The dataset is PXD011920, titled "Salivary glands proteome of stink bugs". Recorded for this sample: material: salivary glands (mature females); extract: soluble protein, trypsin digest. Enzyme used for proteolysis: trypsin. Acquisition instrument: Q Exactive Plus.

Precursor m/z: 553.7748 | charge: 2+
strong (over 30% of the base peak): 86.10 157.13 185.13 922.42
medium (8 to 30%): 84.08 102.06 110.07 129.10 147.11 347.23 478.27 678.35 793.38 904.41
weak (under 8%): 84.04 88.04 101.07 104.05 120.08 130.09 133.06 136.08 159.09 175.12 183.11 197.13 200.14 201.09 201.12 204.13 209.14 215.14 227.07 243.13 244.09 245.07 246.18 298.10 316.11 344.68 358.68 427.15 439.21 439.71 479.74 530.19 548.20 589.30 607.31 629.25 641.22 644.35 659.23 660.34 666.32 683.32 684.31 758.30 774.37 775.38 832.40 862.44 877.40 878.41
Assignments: y1+ +K 147.11 | y2+ +V 246.18 | y3+ +T 347.23 | y4+ +M 478.27 | y5+ +E 607.31 | y6+ +A 678.35 | y7+ +D 793.38 | y8+ +E 922.42 | b2+ +AL 185.13 | y1-H2O+ 129.10 | y1-NH3+ 130.09 | y5-H2O+ 589.30 | y6-H2O+ 660.34 | y8-H2O+ 904.41 | a2+ 157.13 | internal TV-H2O 183.11 | internal AE 201.09 | internal TV 201.12 | internal LE-CO 215.14 | internal ED-H2O 227.07 | internal LE 243.13 | internal ED 245.07 | internal EDA-H2O 298.10 | internal EDA 316.11 | imm(E-H2O) 84.04 | imm(K-NH3) 84.08 | imm(L/I) 86.10 | imm(D) 88.04 | imm(E) 102.06 | imm(M) 104.05
Suggested sequence: ALEDAEMTVK
Posterior probability: 0.99
Mods: none; Calculated mass: 1105.5325 Da; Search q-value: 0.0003; Precursor neutral mass: 1105.535 Da; Residues whose order the peaks leave open: A1-L2